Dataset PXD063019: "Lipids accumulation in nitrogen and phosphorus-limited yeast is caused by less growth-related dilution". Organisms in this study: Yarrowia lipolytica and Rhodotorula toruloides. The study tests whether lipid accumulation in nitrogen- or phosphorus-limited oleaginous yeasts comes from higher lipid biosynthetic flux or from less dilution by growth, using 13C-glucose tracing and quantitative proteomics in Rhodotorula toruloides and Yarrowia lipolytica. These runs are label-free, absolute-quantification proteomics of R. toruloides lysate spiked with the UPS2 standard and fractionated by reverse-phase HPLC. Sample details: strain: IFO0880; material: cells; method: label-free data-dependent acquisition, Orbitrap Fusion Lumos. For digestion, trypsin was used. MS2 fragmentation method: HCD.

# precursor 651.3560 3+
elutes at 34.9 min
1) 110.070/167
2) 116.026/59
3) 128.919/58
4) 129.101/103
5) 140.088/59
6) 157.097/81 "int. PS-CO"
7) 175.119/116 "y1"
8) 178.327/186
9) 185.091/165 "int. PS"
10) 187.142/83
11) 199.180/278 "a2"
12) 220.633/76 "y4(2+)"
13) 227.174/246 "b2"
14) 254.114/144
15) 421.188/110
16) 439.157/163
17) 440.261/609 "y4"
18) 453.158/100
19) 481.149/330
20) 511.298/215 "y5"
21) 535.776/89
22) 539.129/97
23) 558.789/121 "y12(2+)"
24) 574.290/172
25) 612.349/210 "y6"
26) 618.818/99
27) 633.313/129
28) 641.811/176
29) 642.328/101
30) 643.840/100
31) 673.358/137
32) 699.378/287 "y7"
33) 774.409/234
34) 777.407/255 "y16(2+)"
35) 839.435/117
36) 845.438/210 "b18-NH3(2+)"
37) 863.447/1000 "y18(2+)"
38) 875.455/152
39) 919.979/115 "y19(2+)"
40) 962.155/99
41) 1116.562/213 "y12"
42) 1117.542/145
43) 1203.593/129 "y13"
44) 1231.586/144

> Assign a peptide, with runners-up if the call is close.
ILTAPRPSSAASTSTAPPAR
Chance of being right: 99%